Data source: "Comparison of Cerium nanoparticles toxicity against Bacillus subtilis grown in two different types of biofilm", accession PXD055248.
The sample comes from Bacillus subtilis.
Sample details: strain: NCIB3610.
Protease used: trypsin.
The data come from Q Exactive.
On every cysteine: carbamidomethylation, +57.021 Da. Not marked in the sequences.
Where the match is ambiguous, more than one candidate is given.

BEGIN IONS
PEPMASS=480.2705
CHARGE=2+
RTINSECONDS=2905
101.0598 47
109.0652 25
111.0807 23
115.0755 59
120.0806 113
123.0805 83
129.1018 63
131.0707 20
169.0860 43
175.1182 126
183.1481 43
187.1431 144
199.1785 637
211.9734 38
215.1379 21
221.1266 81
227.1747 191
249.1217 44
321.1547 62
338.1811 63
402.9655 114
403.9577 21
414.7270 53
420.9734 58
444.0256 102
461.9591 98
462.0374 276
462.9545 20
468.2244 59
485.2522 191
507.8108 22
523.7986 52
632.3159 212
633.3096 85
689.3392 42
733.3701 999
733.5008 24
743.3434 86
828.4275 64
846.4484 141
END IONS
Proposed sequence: LLTFFYR
Confidence in the match: confident
Share of listed intensity explained: 68%
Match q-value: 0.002
Neutral mass: 958.526 Da
What each peak is: y5 = 733.3701, a2 = 199.1785, y4 = 632.3159, b2 = 227.1747, y3 = 485.2522, internal LT-CO = 187.1431, y6 = 846.4484, y1 = 175.1182, immonium F = 120.0806, internal TF-CO = 221.1266, y2 = 338.1811, y2-NH3 = 321.1547, y3-NH3 = 468.2244, y6-H2O++ = 414.7270, internal TF = 249.1217, internal LT = 215.1379